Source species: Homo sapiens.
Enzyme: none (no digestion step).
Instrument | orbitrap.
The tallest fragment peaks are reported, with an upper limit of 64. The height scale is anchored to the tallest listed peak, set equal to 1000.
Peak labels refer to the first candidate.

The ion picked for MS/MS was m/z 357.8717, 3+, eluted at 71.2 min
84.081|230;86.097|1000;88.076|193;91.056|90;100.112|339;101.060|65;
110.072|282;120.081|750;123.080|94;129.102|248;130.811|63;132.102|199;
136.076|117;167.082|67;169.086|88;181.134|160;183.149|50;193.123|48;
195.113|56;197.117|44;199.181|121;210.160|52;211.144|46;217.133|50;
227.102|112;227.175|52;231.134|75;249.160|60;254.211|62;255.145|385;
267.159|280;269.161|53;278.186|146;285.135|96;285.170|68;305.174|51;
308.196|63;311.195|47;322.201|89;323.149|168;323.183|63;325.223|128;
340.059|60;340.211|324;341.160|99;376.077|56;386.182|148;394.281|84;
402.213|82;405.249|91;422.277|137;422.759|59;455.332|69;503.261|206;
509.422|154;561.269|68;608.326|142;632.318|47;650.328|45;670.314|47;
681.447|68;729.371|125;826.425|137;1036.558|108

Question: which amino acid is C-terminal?
V = valine.

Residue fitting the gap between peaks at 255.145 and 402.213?
Peak-to-peak difference 147.068; matches phenylalanine (F), residue mass 147.068.

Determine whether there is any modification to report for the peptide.
No, nothing to report.

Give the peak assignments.
255.145 → y2 +HV
402.213 → y3 +F
503.261 → y4 +T
650.328 → y5 +F
325.223 → b3 +KVP
422.277 → b4 +P
632.318 → y5-H2O
729.371 → y6-H2O
826.425 → y7-H2O
210.160 → b2-H2O
211.144 → b2-NH3
308.196 → b3-NH3
405.249 → b4-NH3
394.281 → a4
386.182 → TFH internal
84.081 → immonium K-NH3
110.072 → immonium H
120.081 → immonium F

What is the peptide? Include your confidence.
1. KVPPFTFHV - very strong, 99%